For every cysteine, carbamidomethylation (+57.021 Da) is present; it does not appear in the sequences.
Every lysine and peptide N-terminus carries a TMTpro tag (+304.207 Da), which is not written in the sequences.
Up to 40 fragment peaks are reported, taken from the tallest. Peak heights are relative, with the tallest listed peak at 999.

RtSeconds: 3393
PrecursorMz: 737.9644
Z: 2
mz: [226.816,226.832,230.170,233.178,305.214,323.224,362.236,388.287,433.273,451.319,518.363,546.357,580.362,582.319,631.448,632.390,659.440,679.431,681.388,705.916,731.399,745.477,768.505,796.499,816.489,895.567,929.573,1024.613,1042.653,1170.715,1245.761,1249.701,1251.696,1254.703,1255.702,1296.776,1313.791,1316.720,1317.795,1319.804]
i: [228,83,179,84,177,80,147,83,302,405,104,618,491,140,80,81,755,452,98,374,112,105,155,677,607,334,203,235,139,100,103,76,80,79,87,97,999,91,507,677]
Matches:
- GALLHVEK, probability 99%
Modified residues: only the fixed ones
Molecular formula: C55[13C]14H117N13[15N]4O17
Explained intensity: 56%
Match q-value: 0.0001
Neutral mass: 1473.914 Da
Labelled peaks:
- b4, 659.440
- b5, 796.499
- b3, 546.357
- y4, 816.489
- y2, 580.362
- y3, 679.431
- y1, 451.319
- b6, 895.567
- b2, 433.273
- b7, 1024.613
- y5, 929.573
- tag ion, 305.214
- a5, 768.505
- b1, 362.236
- y6, 1042.653
- a3, 518.363
- a4, 631.448

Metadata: enzyme=trypsin. Mass spectrometer: Orbitrap Fusion Lumos.